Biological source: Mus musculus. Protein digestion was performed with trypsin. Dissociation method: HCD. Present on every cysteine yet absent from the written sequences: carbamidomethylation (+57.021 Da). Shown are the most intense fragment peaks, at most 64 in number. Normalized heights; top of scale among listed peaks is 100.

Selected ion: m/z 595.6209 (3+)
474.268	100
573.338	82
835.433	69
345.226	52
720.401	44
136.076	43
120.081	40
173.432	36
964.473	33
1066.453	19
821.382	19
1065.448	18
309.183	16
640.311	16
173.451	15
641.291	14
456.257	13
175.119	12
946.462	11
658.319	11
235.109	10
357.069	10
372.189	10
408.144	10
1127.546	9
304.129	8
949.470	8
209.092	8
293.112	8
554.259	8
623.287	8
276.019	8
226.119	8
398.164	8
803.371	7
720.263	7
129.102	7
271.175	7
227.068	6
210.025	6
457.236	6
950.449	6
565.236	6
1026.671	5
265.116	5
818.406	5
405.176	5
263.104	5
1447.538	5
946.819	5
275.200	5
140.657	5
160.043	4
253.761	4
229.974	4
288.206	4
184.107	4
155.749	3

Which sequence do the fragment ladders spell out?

Precursor neutral mass is 1783.841 Da (m/z 595.6209, charge state 3+).

y ions, from the C-terminus, starting at water plus a proton (19.018):
y1 175.119: +156.101 = R
y2 288.206: +113.087 = L/I
y3 345.226: +57.020 = G
y4 474.268: +129.042 = E
y5 573.338: +99.070 = V
y6 720.401: +147.063 = F
y7 835.433: +115.032 = D
y8 964.473: +129.040 = E
y9 1127.546: +163.073 = Y
How far from the last y ion to MH+? 657.30 = a gap (residues unknown)

b ions: N-terminus first, starting mass one proton (1.007):
b(n) 372.189: +371.182 = a gap (residues unknown)
b(n) 658.319: +286.130 = a gap (residues unknown)
b(n) 821.382: +163.063 = Y
b(n) 1065.448: +244.066 = a gap that could be D + E

That gives <gap 371.182><gap 286.130>YEDFVEGLR; these steps do not settle the rest. Any L could be I.

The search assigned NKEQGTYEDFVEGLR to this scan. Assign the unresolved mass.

- NKE: calculated 371.180, observed 371.182
- QGT: calculated 286.128, observed 286.130
Its calculated mass is 1783.838 Da, and the precursor gives 1783.841.

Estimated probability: 0.99
Peak identities:
- immonium F, 120.081
- immonium Y, 136.076
- y1, 175.119
- b2-NH3, 226.119
- internal-DF-CO, 235.109
- internal-DF, 263.104
- y2-NH3, 271.175
- y2, 288.206
- internal-YE, 293.112
- y3, 345.226
- b3, 372.189
- internal-YED, 408.144
- y4-H2O, 456.257
- y4-NH3, 457.236
- y4, 474.268
- y5, 573.338
- b6-H2O, 640.311
- b6-NH3, 641.291
- b6, 658.319
- y6, 720.401
- b7-H2O, 803.371
- y7-NH3, 818.406
- b7, 821.382
- y7, 835.433
- y8-H2O, 946.462
- y8, 964.473
- b9, 1065.448
- b9 13C, 1066.453
- y9, 1127.546